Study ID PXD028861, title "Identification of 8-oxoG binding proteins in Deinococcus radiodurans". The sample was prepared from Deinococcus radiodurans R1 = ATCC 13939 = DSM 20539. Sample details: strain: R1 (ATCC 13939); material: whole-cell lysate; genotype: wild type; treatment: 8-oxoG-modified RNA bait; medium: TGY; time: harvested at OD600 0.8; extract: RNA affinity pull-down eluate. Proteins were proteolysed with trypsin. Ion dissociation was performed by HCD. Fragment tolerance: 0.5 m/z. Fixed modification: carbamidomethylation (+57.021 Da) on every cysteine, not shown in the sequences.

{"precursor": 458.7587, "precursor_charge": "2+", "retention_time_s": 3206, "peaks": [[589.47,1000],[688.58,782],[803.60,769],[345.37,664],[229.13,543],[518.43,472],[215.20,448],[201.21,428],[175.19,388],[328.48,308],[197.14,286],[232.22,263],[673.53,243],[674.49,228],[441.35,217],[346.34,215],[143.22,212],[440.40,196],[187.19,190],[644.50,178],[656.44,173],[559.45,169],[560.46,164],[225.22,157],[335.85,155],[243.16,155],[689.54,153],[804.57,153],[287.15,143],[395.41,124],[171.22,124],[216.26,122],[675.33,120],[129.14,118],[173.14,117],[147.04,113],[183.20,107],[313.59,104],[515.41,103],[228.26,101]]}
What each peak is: {"175.19": "y1 +R", "518.43": "y4 +TLE", "589.47": "y5 +A", "688.58": "y6 +V", "803.60": "y7 +D", "229.13": "b2 +LD", "328.48": "b3 +V", "201.21": "a2", "689.54": "y6+i", "804.57": "y7+i"}
Sequences that fit:
1. LDVATLER (confidence 98%)
Molecular formula: C39H69N11O14 | Cleavages seen: 5 of 7 | Precursor neutral mass: 915.503 Da | Stretches of unproven order: T5-E7